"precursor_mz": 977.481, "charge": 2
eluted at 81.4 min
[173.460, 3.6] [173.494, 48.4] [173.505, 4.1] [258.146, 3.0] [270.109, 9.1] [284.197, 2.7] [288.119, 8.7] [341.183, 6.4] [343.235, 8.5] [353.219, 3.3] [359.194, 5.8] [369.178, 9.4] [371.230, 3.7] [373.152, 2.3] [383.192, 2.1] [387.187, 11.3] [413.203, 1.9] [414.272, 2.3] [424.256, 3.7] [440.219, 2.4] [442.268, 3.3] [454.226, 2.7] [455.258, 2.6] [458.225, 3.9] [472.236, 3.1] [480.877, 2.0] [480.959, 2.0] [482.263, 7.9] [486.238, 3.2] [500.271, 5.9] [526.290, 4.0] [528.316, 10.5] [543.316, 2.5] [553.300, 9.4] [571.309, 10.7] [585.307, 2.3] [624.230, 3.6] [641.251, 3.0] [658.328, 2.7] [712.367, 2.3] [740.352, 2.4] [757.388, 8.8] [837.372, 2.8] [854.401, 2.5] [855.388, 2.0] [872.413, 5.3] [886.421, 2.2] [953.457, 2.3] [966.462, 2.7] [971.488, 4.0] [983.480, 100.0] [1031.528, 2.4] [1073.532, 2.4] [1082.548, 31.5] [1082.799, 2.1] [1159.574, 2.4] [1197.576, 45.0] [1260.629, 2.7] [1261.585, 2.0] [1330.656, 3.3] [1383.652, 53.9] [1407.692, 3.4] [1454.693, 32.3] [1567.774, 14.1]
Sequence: ESAVLAWDVPENDGGAPVK [0.99]
Elemental formula: C86H132N22O30; Monoisotopic mass: 1952.9480 Da; Neutral mass: 1952.947 Da
Annotation:
343.235 y(3)
414.272 y(4)
528.316 y(6)
886.421 y(9)
983.480 y(10)
1082.548 y(11)
1383.652 y(13)
1454.693 y(14)
1567.774 y(15)
288.119 b(3)
387.187 b(4)
500.271 b(5)
571.309 b(6)
757.388 b(7)
872.413 b(8)
971.488 b(9)
1197.576 b(11)
740.352 y(8)-NH3
966.462 y(10)-NH3
270.109 b(3)-H2O
369.178 b(4)-H2O
482.263 b(5)-H2O
553.300 b(6)-H2O
854.401 b(8)-H2O
359.194 a(4)
543.316 a(6)
258.146 int(SAV)
284.197 int(AVL)
371.230 int(SAVL)
373.152 int(AWD)
486.238 int(LAWD)

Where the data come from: Material from Sus scrofa was analysed. Conditions of this sample: material: vocal fold; treatment: decellularized. Protein cleavage by trypsin. Which instrument? Orbitrap Fusion.